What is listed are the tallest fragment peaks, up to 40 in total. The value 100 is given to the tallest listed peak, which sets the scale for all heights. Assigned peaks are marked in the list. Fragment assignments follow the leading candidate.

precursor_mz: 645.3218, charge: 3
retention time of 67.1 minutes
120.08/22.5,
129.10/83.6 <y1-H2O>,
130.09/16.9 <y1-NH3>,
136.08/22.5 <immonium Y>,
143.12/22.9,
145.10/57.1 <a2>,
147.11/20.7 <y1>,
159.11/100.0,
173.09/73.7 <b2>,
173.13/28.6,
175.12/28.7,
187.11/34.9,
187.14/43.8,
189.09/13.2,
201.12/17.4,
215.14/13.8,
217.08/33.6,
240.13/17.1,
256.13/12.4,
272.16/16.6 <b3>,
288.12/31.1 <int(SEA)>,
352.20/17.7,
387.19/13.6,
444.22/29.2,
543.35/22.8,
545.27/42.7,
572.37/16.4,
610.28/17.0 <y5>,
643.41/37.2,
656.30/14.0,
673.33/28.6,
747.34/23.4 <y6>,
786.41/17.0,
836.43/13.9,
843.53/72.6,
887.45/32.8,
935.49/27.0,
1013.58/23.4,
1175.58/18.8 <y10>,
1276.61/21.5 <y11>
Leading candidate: TAVSEAVTN(+0.98)SIIHGYENK 0.85
Error: +0.4 ppm; Matched intensity: 34%; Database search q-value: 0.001

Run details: Sample details: organism: Clostridium kluyveri-dominated enrichment culture; material: cell pellet; medium: mineral medium. Peptides were produced with trypsin as the protease. Mass spectrometer Q Exactive, fragmentation HCD.